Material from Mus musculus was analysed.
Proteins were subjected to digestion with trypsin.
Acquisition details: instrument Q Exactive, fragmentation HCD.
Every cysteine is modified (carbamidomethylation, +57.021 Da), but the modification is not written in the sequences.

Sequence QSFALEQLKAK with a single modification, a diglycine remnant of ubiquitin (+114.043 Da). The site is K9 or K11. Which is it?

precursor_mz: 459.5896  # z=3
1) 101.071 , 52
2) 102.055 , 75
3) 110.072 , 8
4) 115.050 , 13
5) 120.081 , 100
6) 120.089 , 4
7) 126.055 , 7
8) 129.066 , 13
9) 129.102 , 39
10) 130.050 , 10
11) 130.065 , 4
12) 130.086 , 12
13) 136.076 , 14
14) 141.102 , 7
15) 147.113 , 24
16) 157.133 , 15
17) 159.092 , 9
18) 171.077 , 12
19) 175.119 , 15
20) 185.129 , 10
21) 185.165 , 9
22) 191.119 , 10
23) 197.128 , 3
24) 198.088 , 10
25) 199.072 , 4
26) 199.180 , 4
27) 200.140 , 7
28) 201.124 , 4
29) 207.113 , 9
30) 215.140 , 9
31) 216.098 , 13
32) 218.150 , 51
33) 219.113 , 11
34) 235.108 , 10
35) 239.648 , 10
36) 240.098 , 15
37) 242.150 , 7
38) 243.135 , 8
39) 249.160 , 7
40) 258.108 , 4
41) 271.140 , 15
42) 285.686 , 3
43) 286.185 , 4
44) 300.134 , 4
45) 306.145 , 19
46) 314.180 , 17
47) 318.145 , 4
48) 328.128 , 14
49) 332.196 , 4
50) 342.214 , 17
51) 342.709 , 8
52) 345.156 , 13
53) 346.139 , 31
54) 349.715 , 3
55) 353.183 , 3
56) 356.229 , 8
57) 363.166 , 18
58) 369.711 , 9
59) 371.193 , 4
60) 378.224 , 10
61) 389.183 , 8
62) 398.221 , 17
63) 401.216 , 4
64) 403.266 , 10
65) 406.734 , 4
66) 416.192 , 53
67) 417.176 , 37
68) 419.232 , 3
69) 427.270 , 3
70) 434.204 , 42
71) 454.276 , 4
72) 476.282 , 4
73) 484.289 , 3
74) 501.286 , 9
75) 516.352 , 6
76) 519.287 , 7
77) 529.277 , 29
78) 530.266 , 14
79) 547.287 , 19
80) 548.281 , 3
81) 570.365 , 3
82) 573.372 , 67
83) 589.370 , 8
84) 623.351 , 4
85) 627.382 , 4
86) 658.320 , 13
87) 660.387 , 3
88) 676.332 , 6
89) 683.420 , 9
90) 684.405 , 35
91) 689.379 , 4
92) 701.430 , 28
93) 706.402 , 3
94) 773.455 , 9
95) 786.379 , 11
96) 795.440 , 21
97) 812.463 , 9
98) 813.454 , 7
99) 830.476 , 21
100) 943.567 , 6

Modified at K9: QSFALEQLK[GG]AK. Checked against y1 at 147.113 and y2 at 218.150: K9 fits, no fit for K11.

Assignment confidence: 0.99
Fragment matches:
a1 101.071
imm. E 102.055
imm. F 120.081
y1-H2O 129.102
y1-NH3 130.086
y1 147.113
int(AL-CO) 157.133
int(AL) 185.129
int(FA-CO) 191.119
b2-H2O 198.088
b2-NH3 199.072
y2-H2O 200.140
y2-NH3 201.124
int(SF-CO) 207.113
int(LE-CO) 215.140
b2 216.098
y2 218.150
int(FA) 219.113
int(SF) 235.108
int(EQ-H2O) 240.098
int(QL) 242.150
int(LE) 243.135
int(EQ) 258.108
int(SFA) 306.145
int(FAL) 332.196
y5-NH3^2 342.709
b3-H2O 345.156
b3-NH3 346.139
int(LEQ-H2O) 353.183
int(LK[GG]) 356.229
b3 363.166
int(LEQ) 371.193
y6-H2O^2 406.734
b4-H2O 416.192
b4-NH3 417.176
int(SFAL) 419.232
int(LK[GG]A) 427.270
b4 434.204
int(QLK[GG]) 484.289
b5-H2O 529.277
b5-NH3 530.266
b5 547.287
y4 573.372
b6-H2O 658.320
b6 676.332
y5-NH3 684.405
y5 701.430
b7-H2O 786.379
y6-H2O 812.463
y6-NH3 813.454
y6 830.476
y7 943.567